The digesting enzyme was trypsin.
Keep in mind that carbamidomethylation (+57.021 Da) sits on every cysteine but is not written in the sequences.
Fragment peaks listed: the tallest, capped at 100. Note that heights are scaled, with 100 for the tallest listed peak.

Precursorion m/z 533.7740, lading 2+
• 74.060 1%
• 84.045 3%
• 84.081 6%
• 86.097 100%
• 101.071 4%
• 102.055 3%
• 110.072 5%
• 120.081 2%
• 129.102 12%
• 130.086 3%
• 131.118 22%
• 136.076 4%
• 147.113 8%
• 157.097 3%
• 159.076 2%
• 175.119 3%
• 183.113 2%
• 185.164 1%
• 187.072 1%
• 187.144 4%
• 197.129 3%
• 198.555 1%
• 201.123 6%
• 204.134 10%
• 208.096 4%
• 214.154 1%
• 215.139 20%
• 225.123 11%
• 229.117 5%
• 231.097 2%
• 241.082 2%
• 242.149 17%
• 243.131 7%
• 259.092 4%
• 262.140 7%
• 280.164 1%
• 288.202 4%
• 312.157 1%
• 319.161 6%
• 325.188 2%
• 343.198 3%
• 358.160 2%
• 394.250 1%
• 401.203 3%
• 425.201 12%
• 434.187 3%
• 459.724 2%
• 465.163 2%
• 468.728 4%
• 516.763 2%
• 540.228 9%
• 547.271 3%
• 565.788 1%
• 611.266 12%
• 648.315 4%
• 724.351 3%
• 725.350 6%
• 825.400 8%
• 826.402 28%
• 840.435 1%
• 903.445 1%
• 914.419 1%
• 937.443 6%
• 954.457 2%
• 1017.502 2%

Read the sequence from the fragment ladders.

Since the precursor at m/z 533.7740 has charge 2+, its neutral mass is 1065.533 Da.

y series from the C-terminal end, starting value H2O + H+ (19.018):
y1 147.113: +128.095 = K
y2 262.140: +115.027 = D
y3 425.201: +163.061 = Y
y4 540.228: +115.027 = D
y5 611.266: +71.038 = A
y6 724.351: +113.085 = L/I
y7 825.400: +101.049 = T
Last y ion to MH+: 241.14 = a mass that would fit L/I + Q

b series (read from the N-terminus; start 1.007, a proton):
b2 242.149: +241.142 = a mass that would fit L/I + Q
b3 343.198: +101.049 = T

Partial sequence: <gap 241.142>TLADYDK. Leu and Ile weigh the same, so both are written L.

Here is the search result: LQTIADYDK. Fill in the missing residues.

Gap 241.142 -> LQ (241.143)
Calculated mass 1065.534 Da; observed 1065.533 Da.

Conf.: confident, 99%
Fragment assignments:
86.10	Imm-L/I
215.14	internal TI
242.15	b2
129.10	y1-H2O
611.27	y5
425.20	y3
225.12	b2-NH3
540.23	y4
147.11	y1
825.40	y7
262.14	y2
84.08	Imm-K-NH3
136.08	Imm-Y
187.14	internal TI-CO
101.07	Imm-Q
724.35	y6
130.09	y1-NH3
84.05	Imm-Q-NH3
343.20	b3
197.13	internal TI-H2O
401.20	internal TIAD
325.19	b3-H2O
465.16	internal ADYD
159.08	internal AD-CO
187.07	internal AD
214.15	a2
74.06	Imm-T